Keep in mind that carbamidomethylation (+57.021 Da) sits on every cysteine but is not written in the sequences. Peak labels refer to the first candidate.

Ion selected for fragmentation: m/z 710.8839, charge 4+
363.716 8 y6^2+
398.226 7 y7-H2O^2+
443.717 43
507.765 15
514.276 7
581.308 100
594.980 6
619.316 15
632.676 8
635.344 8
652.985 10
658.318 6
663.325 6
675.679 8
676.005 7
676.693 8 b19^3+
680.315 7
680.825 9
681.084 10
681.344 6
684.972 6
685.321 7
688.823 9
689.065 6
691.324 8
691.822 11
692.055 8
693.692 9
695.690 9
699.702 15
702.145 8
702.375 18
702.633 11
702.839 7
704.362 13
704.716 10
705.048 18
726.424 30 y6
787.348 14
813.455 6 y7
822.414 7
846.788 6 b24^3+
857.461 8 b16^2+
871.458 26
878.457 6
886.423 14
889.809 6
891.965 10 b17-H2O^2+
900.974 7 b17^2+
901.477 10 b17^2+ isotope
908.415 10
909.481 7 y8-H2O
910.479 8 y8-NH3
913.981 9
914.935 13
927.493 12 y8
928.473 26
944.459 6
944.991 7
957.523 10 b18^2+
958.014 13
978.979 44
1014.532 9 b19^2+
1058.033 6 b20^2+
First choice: ERVPPTQRQPEAGPGLSLNSPINVQR (prob. 0.60)
Neutral mass: 2839.506 Da

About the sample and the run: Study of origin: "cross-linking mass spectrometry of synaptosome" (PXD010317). The biological material was derived from Mus musculus. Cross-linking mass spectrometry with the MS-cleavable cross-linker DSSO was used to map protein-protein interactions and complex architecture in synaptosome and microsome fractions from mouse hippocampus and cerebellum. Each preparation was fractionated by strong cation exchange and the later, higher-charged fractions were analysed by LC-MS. Experimental condition: run type: fraction series; strain: C57BL/6; material: hippocampus; extract: synaptosome fraction; treatment: DSSO cross-linking; fraction: SCX fraction 18. Cleaved with trypsin. MS/MS on LTQ Orbitrap Elite, fragmentation by CID.